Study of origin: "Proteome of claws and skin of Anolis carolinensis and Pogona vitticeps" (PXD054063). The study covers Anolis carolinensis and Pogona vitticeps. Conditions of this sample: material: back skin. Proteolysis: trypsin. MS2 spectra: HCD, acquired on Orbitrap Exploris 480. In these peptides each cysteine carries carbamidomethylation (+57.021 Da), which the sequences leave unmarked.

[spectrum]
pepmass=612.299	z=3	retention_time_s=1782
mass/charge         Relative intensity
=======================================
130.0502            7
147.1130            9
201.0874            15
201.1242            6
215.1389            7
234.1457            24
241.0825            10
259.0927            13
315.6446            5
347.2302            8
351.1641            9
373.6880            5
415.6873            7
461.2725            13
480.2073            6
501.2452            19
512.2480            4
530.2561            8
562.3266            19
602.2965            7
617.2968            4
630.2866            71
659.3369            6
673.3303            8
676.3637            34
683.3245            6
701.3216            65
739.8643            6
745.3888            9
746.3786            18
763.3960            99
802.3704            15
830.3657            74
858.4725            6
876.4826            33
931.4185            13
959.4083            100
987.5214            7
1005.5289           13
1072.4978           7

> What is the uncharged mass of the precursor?
Neutral mass: 1833.875 Da; formula: (m/z − 1.00728) × 3.

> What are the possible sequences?
1. RQSEEAEELSNTNLSK (prob. 0.99)

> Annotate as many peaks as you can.
147.1130 [y1] | 234.1457 [y2] | 347.2302 [y3] | 461.2725 [y4] | 562.3266 [y5] | 676.3637 [y6] | 763.3960 [y7] | 876.4826 [y8] | 1005.5289 [y9] | 501.2452 [b4] | 630.2866 [b5] | 315.6446 [b5++] | 701.3216 [b6] | 351.1641 [b6++] | 830.3657 [b7] | 415.6873 [b7++] | 959.4083 [b8] | 480.2073 [b8++] | 1072.4978 [b9] | 659.3369 [y6-NH3] | 745.3888 [y7-H2O] | 373.6880 [y7-NH3++] | 858.4725 [y8-H2O] | 987.5214 [y9-H2O] | 673.3303 [a6] | 802.3704 [a7] | 931.4185 [a8] | 201.0874 [EA internal] | 201.1242 [LS internal] | 241.0825 [EE-H2O internal] | 259.0927 [EE internal]

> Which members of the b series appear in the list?
b4, b5, b6, b7, b8 and b9.

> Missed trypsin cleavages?
Number missed: 1, directly after R1.

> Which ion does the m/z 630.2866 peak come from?
The peak at m/z 630.2866 is b5: the first 5 residues (RQSEE), charge 1+.